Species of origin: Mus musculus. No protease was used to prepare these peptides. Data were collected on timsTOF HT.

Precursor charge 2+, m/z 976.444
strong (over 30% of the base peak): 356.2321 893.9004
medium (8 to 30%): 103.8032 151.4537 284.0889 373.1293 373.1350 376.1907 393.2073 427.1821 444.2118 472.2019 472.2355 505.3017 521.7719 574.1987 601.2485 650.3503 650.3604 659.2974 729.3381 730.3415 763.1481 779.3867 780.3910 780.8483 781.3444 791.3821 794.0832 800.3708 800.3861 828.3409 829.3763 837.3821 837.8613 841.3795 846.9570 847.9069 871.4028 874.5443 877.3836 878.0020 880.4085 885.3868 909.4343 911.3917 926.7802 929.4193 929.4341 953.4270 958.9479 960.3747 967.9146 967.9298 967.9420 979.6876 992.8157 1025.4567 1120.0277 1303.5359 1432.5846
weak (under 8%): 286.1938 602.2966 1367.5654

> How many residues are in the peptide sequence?
Number of residues: 17.

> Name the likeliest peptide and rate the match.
{"GAEDVKEAEDEEEKNLF": "firm, 99%"}

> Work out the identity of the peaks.
b4: 373.14
y3-NH3: 376.19
y3: 393.21
b5: 472.20
int(EDVK): 472.24
y5: 650.35
b7: 729.34
y6: 779.39
b8: 800.39
b16-NH3^2: 885.39
b16^2: 893.90
b9: 929.42
prec-NH3^2: 967.93

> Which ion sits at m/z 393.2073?
Peak at m/z 393.2073, assigned y3: the last 3 residues (NLF), charge 1+.

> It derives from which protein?
Translational activator of cytochrome c oxidase 1 (Taco1, Q8K0Z7), residues 211 to 227.

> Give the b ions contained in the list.
b4, b5, b7, b8, b9 and b16.